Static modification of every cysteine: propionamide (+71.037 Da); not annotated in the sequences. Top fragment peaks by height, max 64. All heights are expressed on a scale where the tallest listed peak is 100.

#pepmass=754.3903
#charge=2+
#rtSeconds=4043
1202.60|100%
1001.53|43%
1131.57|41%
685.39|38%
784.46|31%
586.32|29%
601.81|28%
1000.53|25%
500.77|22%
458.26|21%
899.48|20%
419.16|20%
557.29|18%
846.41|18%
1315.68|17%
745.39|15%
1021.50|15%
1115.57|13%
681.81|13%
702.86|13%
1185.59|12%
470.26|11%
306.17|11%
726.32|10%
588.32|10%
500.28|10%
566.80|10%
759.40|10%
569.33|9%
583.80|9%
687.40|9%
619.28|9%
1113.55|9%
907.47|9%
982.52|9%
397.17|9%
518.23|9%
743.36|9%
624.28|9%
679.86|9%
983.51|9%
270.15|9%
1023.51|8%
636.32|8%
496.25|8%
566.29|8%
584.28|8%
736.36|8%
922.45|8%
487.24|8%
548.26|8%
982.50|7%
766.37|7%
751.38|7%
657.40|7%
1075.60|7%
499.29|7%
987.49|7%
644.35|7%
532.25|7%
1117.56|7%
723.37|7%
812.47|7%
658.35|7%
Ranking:
  SKLEQVVDTMALSS (firm)
Calculated mass: 1506.7600 Da
Matched intensity: 56%
Cleavages seen: 9 of 13
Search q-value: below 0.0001
Protein match: Plexin-A1 (PLXNA1, Q9UIW2)
Position in protein: 1883-1896
Protein's organism: Homo sapiens
Measured neutral mass: 1506.766 Da
Peak assignments:
* 306.17 = y(3)
* 419.16 = int(DTMA)
* 458.26 = b(4)
* 470.26 = int(LEQV)
* 499.29 = int(KLEQ)
* 500.77 = b(9)^2
* 557.29 = b(10)-H2O^2
* 566.29 = b(10)^2
* 586.32 = b(5)
* 601.81 = b(11)^2
* 658.35 = b(12)^2
* 685.39 = b(6)
* 745.39 = prec-H2O^2
* 784.46 = b(7)
* 899.48 = b(8)
* 922.45 = y(9)
* 982.52 = b(9)-H2O
* 983.51 = b(9)-NH3
* 1000.53 = b(9)
* 1113.55 = b(10)-H2O
* 1131.57 = b(10)
* 1185.59 = b(11)-NH3
* 1202.60 = b(11)
* 1315.68 = b(12)

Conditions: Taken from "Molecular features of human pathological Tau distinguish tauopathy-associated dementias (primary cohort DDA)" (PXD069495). The sample was obtained from Homo sapiens. Pathological Tau was isolated from post-mortem brains of people with different tauopathies (Alzheimer disease, familial AD, chronic traumatic encephalopathy, corticobasal degeneration, Pick's disease, progressive supranuclear palsy, dementia with Lewy bodies) and healthy controls to map disease-specific post-translational modifications. This subset holds data-dependent acquisition runs of sarkosyl-insoluble Tau fractions from Alzheimer disease and chronic traumatic encephalopathy cases. Experimental condition: material: cerebral cortex; clinical group: chronic traumatic encephalopathy; extract: sarkosyl-insoluble fraction. Protease used: trypsin. The instrument was timsTOF Pro.